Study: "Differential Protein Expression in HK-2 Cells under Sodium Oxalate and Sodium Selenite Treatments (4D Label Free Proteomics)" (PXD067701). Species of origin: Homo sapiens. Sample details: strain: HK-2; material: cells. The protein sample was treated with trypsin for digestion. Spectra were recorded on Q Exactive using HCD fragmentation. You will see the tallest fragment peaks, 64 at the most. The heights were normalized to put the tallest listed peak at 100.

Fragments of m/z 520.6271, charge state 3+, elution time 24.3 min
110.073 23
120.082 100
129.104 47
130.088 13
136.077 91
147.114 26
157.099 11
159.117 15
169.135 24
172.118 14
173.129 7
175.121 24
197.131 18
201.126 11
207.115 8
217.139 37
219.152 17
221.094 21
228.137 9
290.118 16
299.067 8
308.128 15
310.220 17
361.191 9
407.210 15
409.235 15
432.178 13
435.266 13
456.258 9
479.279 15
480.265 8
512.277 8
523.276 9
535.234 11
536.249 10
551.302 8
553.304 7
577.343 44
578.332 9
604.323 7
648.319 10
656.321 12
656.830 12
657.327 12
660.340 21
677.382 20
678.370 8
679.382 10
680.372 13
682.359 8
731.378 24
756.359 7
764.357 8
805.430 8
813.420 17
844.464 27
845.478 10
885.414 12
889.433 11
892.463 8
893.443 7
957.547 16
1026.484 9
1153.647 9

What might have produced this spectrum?
YGSVPVLLAHNPHR
Est. probability: 0.99

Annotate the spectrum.
175.121	y1
409.235	y3
523.276	y4
660.340	y5
731.378	y6
844.464	y7
957.547	y8
479.279	y8^2
577.343	y10^2
221.094	b2
308.128	b3
290.118	b3-H2O
110.073	imm. H
136.077	imm. Y

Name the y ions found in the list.
y1, y3, y4, y5, y6, y7, y8 and y10.

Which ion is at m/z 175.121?
The m/z 175.121 peak is y1, meaning the last residue (R), charge 1+.